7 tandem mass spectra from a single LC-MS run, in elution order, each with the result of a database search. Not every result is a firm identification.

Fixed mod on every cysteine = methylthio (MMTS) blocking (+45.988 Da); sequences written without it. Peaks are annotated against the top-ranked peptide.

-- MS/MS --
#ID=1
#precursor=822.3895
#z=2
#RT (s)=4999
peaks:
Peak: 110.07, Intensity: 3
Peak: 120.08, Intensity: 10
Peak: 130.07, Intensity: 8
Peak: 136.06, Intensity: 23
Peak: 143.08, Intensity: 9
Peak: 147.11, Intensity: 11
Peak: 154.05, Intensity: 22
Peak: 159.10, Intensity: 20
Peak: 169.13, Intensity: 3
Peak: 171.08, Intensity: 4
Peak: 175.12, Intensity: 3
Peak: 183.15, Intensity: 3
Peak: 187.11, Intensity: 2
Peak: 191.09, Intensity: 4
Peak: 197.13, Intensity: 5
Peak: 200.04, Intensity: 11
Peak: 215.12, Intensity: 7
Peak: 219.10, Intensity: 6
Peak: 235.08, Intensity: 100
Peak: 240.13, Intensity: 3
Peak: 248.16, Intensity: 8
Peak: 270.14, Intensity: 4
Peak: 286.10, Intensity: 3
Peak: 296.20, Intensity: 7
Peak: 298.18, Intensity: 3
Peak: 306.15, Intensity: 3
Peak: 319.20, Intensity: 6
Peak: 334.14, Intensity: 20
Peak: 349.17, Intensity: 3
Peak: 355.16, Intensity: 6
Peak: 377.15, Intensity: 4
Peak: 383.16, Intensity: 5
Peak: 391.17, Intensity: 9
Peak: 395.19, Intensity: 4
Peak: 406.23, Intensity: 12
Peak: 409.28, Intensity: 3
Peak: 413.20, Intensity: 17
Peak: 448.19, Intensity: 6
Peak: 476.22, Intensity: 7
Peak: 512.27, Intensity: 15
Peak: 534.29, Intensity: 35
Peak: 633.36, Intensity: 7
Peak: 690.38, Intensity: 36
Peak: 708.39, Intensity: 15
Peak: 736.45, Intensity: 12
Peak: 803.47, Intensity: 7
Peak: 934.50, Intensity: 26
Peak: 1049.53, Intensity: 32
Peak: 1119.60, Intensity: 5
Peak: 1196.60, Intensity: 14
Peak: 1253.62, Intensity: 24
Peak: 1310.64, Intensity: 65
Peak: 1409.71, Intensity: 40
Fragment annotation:
235.08,b2
1310.64,y14
1409.71,y15
690.38,y8
534.29,y6
1049.53,y11
934.50,y10
1253.62,y13
334.14,b3
1196.60,y12
406.23,y4
147.11,y1
120.08,immonium F
391.17,b4
248.16,y2
633.36,y7
319.20,y3
448.19,b5
270.14,b3-CH4SO
171.08,b2-CH4SO
377.15,internal GGFD
306.15,a3
Top hit: SM(+15.99)VGGFDIMGVGASATK
Certainty: secure
Elemental formula: C69H114N18O24S2; Error: -3.1 ppm; Intensity explained: 66%; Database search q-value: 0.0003

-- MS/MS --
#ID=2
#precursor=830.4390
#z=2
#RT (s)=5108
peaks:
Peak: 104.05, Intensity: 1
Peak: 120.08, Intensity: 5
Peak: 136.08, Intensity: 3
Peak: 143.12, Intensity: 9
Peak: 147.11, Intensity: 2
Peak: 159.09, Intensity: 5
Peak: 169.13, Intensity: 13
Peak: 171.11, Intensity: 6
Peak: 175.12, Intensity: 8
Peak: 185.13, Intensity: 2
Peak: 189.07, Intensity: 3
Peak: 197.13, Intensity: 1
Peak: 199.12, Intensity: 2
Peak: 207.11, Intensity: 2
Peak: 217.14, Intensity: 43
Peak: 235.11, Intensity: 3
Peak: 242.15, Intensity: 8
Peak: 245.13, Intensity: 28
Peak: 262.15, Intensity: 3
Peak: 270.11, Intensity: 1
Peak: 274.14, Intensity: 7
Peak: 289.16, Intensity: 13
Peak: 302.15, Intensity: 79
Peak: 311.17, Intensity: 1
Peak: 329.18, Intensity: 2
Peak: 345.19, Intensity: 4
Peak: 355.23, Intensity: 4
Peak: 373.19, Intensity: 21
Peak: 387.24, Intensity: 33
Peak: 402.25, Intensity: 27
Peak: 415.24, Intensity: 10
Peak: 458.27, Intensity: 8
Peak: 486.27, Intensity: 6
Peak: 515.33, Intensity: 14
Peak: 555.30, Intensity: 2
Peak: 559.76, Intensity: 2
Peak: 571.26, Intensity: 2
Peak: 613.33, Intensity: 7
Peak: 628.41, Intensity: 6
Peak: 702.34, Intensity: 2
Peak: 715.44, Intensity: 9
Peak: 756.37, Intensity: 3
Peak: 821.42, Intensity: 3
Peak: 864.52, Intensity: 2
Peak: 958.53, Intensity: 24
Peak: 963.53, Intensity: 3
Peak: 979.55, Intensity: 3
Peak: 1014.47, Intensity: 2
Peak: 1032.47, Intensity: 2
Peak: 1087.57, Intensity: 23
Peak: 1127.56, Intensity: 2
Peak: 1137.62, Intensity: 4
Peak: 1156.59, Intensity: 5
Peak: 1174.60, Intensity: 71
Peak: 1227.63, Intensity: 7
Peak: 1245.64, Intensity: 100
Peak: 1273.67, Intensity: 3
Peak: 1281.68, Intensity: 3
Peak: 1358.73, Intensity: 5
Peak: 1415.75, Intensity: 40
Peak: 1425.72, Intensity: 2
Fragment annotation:
1245.64,y11
302.15,b3
1174.60,y10
217.14,a2
1415.75,y13
387.24,a4
245.13,b2
402.25,y3
958.53,y8
1087.57,y9
373.19,internal MGIA
515.33,y4
289.16,y2
415.24,b4
143.12,internal GI-CO
715.44,y6
242.15,internal GIA
175.12,y1
1227.63,y11-H2O
628.41,y5
171.11,internal GI
1156.59,y10-H2O
1358.73,y12
189.07,internal MG
555.30,b6-H2O
1032.47,b10
185.13,internal IA
329.18,internal GIAS
702.34,b7
104.05,immonium M
Top hit: IMGIASEENSLILNR
Certainty: secure
Elemental formula: C70H122N20O24S; Error: -1.6 ppm; Intensity explained: 85%; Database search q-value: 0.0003

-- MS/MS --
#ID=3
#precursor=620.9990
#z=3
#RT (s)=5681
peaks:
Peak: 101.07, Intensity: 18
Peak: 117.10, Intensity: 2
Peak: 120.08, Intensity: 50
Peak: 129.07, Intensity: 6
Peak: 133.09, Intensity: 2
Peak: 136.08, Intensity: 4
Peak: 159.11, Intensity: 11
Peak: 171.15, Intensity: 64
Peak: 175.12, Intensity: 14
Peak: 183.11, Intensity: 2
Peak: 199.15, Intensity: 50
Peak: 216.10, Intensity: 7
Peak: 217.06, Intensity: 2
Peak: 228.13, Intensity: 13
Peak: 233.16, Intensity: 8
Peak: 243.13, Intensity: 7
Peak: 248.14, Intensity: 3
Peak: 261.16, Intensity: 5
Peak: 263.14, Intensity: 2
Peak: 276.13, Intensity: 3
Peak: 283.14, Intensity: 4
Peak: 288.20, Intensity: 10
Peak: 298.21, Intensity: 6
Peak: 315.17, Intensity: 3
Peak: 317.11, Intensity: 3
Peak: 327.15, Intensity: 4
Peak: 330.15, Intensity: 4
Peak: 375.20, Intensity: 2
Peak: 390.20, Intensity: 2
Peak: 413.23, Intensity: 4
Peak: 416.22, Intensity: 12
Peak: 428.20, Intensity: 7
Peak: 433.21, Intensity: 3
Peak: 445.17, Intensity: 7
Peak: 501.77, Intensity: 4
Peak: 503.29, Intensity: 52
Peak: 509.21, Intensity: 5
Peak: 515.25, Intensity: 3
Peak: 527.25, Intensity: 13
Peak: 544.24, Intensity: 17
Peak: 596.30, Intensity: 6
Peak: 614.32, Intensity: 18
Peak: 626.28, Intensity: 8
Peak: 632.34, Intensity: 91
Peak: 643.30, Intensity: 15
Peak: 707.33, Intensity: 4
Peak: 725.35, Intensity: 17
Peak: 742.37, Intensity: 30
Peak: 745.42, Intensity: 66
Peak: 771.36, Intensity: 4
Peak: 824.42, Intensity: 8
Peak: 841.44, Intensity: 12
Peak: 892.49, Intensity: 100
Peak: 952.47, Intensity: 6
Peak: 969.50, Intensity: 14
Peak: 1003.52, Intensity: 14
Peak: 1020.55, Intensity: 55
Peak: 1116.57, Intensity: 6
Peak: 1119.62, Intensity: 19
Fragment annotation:
892.49,y7
632.34,y5
745.42,y6
171.15,a2
1020.55,y8
503.29,y4
199.15,b2
120.08,immonium F
742.37,b7
1119.62,y9
101.07,immonium Q
614.32,b6
725.35,b7-NH3
1003.52,y8-NH3
175.12,y1
969.50,b9
228.13,internal QV
841.44,b8
288.20,y2
824.42,b8-NH3
233.16,internal FL-CO
445.17,internal DNSQ
243.13,internal LE
952.47,b9-NH3
1116.57,b10
596.30,b6-H2O
261.16,internal FL
501.77,y8-H2O 2+
248.14,internal QF-CO
317.11,internal DNS
276.13,internal QF
315.17,internal SQV
390.20,internal FLE
375.20,internal VQF
Top hit: VVVDNSQVQFLESQLR
Certainty: secure
Elemental formula: C81H133N23O27; Error: +0.6 ppm; Intensity explained: 84%; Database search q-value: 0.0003

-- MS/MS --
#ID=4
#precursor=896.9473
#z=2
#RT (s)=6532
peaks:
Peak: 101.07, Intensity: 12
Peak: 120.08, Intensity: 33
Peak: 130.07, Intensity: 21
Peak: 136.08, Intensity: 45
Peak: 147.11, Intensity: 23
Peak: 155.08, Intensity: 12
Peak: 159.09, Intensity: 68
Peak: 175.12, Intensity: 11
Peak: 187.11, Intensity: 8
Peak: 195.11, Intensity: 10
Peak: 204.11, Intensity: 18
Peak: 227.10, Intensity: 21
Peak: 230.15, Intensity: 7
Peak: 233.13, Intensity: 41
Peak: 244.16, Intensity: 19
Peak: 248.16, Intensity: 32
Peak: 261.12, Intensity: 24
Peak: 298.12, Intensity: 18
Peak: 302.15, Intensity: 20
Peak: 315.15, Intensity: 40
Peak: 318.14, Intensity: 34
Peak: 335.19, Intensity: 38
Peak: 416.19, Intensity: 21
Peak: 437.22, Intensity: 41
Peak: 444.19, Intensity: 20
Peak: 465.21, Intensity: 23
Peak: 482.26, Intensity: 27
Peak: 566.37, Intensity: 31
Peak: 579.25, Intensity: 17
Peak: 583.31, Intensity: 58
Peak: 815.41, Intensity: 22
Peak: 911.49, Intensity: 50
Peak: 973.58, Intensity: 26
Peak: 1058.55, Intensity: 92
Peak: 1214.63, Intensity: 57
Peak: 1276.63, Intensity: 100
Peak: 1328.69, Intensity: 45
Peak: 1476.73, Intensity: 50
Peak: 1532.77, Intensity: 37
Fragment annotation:
1058.55,y9
583.31,y5
1214.63,y11
911.49,y8
1328.69,y12
136.08,immonium Y
233.13,a2
437.22,a4
335.19,y3
1532.77,y14
318.14,b3
120.08,immonium F
248.16,y2
482.26,y4
261.12,b2
147.11,y1
465.21,b4
815.41,y15 2+
416.19,internal PGFN
302.15,internal PGF
579.25,b5
101.07,immonium Q
155.08,internal PG
230.15,y2-H2O
Top hit: YPGFNGVFSQITFSTK
Certainty: secure
Elemental formula: C85H121N19O24; Error: -1.7 ppm; Intensity explained: 64%; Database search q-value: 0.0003

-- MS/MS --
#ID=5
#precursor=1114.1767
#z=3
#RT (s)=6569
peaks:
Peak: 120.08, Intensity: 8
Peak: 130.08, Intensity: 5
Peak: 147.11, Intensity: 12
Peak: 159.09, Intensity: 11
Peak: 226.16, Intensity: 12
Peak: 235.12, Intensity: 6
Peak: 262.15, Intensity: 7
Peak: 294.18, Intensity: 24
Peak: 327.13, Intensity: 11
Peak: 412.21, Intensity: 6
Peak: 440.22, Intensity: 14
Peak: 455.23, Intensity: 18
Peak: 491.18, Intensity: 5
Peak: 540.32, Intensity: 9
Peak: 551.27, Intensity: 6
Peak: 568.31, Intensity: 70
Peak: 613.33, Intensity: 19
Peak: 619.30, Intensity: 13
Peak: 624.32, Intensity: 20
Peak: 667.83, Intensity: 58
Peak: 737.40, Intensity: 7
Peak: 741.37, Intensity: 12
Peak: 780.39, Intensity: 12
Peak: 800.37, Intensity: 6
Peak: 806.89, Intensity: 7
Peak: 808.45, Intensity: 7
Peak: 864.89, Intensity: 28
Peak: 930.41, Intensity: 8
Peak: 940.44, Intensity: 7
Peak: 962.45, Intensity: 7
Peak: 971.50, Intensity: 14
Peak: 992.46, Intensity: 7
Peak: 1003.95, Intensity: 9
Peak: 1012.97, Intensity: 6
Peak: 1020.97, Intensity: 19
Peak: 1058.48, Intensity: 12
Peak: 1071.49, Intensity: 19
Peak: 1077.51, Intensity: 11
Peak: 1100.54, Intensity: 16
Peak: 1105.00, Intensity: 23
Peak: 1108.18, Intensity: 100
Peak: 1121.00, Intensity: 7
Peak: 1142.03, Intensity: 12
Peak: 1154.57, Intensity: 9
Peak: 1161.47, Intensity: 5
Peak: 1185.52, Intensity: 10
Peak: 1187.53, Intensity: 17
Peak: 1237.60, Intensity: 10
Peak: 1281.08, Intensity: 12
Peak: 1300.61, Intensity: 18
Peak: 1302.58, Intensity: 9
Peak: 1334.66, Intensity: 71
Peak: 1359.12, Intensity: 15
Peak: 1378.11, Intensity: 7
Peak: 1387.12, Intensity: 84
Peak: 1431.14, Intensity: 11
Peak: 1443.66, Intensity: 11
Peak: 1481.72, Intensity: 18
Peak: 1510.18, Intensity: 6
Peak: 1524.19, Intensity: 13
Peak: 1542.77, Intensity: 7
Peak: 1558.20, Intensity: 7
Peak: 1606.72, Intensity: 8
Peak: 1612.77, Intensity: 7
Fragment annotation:
1108.18,precursor-H2O 3+
1387.12,y24 2+
1334.66,y11
568.31,b5
667.83,y11 2+
864.89,b16 2+
294.18,y2
624.32,y5
1071.49,y28 3+
1020.97,y18 2+
1481.72,y12
1300.61,b11
455.23,b4
1187.53,b10
1100.54,y9
1359.12,b24 2+
971.50,y8
440.22,internal PNDI
1524.19,b27 2+
1281.08,y22 2+
741.37,y12 2+
226.16,b2
1142.03,y20 2+
147.11,y1
1058.48,b9
780.39,b7
1443.66,y25 2+
159.09,immonium W
1431.14,b26 2+
327.13,internal PND
1077.51,y19 2+
1237.60,y10
1185.52,b21 2+
1302.58,b23 2+
1003.95,b18 2+
540.32,a5
930.41,b17 2+
120.08,immonium F
1606.72,y28 2+
992.46,y17 2+
1121.00,b20 2+
1558.20,y27 2+
1378.11,y24-H2O 2+
806.89,y13 2+
737.40,y6
1612.77,y13
800.37,b15 2+
235.12,internal PH
491.18,internal PDYD
Top hit: KPNDIPDYDEIGGGQEMFPHEYAISGWFK
Certainty: uncertain
Also possible: KPNDLPDYDEIGGGQEMFPHEYAISGWFK (uncertain)
These differ only by I and L, which have the same mass.

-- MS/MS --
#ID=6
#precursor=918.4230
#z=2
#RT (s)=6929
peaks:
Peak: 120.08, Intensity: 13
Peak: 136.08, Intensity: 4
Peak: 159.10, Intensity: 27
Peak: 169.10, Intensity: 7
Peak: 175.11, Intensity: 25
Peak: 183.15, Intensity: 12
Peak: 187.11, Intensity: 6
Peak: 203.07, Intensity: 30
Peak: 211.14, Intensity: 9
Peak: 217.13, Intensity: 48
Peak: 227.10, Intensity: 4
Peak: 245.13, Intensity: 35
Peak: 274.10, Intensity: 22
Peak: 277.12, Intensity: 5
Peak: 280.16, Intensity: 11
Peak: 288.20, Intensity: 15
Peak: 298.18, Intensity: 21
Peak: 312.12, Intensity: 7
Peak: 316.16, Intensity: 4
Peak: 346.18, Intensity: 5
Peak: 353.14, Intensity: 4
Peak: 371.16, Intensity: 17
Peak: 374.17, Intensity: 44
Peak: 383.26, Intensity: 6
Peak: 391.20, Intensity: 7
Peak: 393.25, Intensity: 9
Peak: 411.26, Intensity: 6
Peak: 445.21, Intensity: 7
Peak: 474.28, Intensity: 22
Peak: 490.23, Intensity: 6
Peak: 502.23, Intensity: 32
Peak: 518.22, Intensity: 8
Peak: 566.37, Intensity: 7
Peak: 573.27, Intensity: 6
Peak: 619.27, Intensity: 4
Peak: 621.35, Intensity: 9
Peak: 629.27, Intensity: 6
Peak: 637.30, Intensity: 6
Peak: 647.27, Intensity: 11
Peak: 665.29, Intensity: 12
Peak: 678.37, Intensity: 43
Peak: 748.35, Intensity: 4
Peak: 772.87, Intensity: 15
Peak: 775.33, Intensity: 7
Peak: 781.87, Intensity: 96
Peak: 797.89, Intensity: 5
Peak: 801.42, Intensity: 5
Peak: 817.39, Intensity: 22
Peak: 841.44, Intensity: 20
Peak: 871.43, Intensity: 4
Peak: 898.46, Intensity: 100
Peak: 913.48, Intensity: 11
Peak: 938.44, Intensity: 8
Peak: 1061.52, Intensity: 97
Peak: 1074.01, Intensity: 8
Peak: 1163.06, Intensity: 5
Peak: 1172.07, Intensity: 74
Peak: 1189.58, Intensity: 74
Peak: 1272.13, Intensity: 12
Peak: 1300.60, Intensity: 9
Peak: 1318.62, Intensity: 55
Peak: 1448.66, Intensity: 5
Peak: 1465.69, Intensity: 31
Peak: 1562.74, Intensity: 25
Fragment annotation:
898.46,y7
1061.52,y8
781.87,y12 2+
1189.58,y9
1318.62,y10
374.17,internal PFE
678.37,y5
245.13,internal PF
502.23,internal PFEQ
1465.69,y11
203.07,b2
1562.74,y12
474.28,y3
274.10,b3
817.39,y13 2+
841.44,y6
371.16,b4
288.20,y2
772.87,y12-H2O 2+
120.08,immonium F
665.29,internal PFEQY
647.27,b6
621.35,y4
1300.60,y10-H2O
518.22,b5
775.33,b7
445.21,internal APFE
490.23,a5
277.12,internal FE
1448.66,y11-NH3
353.14,b4-H2O
619.27,a6
136.08,immonium Y
316.16,internal APF
Top hit: SDAPFEQYGYGFWLR
Certainty: secure
Elemental formula: C88H114N20O24; Error: -0.0 ppm; Intensity explained: 71%; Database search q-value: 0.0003

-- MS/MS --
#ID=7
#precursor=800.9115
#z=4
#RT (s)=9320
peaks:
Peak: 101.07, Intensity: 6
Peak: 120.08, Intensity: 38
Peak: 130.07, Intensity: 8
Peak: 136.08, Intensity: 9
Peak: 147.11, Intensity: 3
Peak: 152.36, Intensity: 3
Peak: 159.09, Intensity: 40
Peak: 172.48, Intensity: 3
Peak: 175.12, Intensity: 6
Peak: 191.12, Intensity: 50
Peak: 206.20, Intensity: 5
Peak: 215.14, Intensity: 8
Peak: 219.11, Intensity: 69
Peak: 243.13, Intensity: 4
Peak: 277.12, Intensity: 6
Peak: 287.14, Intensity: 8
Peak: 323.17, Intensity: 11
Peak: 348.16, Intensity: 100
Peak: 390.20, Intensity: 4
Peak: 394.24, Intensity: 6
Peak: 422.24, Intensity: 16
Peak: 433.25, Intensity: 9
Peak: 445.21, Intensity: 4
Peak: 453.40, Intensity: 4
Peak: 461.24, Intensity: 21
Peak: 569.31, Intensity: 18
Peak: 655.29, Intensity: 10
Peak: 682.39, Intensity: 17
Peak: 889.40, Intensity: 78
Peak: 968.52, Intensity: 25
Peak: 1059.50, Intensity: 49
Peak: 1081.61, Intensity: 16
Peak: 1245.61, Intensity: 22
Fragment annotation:
348.16,b3
889.40,y7
219.11,b2
191.12,a2
1059.50,y9
159.09,immonium W
120.08,immonium F
1245.61,y11
461.24,b4
569.31,internal PPQVF
682.39,internal PPQVFI
422.24,internal PPQV
323.17,internal PPQ
655.29,y5
136.08,immonium Y
433.25,a4
215.14,internal EI-CO
287.14,y2-NH3
101.07,immonium Q
175.12,y1
277.12,internal FE
445.21,y7 2+
243.13,internal EI
390.20,internal FEI
Top hit: AFEIPPQVFISAQLLDWSVGLPHGYMER
Certainty: probable
Elemental formula: C150H222N36O40S; Error: +0.1 ppm; Intensity explained: 89%; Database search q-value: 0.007

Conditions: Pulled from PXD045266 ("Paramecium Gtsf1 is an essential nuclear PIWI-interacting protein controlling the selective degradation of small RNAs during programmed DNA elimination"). Sample source (organism): Paramecium triaurelia. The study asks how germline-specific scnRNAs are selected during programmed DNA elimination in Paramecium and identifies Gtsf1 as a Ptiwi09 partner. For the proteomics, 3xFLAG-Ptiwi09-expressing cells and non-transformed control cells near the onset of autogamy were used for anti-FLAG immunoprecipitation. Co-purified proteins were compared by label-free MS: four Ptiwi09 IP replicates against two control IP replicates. Sample conditions: strain: 51; material: whole cells; time: about 1.5 h before onset of autogamy; extract: anti-FLAG immunoprecipitation. Peptides were generated by digestion with trypsin. MS/MS acquired on LTQ Orbitrap Elite.